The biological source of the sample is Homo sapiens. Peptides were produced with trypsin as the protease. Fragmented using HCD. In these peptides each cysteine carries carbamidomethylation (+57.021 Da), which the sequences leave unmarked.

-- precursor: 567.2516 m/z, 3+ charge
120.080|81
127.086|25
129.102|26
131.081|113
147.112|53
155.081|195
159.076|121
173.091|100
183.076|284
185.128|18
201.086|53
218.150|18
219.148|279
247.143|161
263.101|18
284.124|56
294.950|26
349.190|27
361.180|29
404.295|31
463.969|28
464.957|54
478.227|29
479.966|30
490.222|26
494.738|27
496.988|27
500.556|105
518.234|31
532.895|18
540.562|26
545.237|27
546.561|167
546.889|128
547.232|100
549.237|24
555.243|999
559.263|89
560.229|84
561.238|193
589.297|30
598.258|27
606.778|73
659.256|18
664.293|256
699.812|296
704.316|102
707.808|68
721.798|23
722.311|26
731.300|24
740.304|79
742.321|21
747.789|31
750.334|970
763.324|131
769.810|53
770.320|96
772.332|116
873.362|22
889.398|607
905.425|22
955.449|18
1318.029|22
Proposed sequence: (+42.01)-SATADQEFSKEDMAK
Match confidence: 0.99
Not ruled out: none found
Modifications: acetylation on the N-terminus
Formula: C70H110N18O29S
Calculated mass: 1698.7407 Da
Precursor neutral mass: 1698.733 Da
Matched peaks: imm F at 120.080 | y1-H2O at 129.102 | y1 at 147.112 | a2 at 173.091 | b2-H2O at 183.076 | b2 at 201.086 | y2 at 218.150 | b3-H2O at 284.124 | y3 at 349.190 | y6²⁺ at 361.180 | y8²⁺ at 478.227 | y13³⁺ at 500.556 | b10-H2O²⁺ at 545.237 | y10²⁺ at 606.778 | y11²⁺ at 664.293 | y12²⁺ at 699.812 | y6-NH3 at 704.316 | y13²⁺ at 750.334 | y8 at 955.449